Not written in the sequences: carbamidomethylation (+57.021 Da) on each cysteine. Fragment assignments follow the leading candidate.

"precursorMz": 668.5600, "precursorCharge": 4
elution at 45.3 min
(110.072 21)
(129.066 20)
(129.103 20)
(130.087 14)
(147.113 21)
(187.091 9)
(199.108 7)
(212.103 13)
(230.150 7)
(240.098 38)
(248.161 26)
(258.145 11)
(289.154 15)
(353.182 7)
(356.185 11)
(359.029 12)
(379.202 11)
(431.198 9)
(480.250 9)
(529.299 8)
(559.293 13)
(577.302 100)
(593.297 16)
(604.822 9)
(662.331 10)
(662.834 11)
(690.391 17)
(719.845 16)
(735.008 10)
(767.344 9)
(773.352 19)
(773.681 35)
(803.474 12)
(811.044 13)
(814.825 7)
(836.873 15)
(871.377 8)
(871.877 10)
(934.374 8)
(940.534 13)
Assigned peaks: 147.113 = y1 +K, 248.161 = y2 +T, 379.202 = y3 +M, 480.250 = y4 +T, 577.302 = y5 +P, 289.154 = y5++, 690.391 = y6 +I, 803.474 = y7 +L, 940.534 = y8 +H, 604.822 = y10++ +HM, 662.331 = y11++ +D, 719.845 = y12++ +D, 129.103 = y1-H2O, 130.087 = y1-NH3, 230.150 = y2-H2O, 559.293 = y5-H2O, 199.108 = internal PT, 431.198 = internal PTMT, 110.072 = immonium H, 662.834 = y11++ isotope
Suggested sequence: [Acetyl]-QLDSCVTKCVDDHMHLIPTMTK
Match confidence: 90%
Elemental formula: C111H183N31O37S4
Precursor error: -6.2 ppm
Matched intensity: 57%
Protein: Protein FAM136A (FAM136A, Q96C01)
Taxon: Homo sapiens

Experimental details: Species of origin: Homo sapiens. Peptide fragmentation: HCD.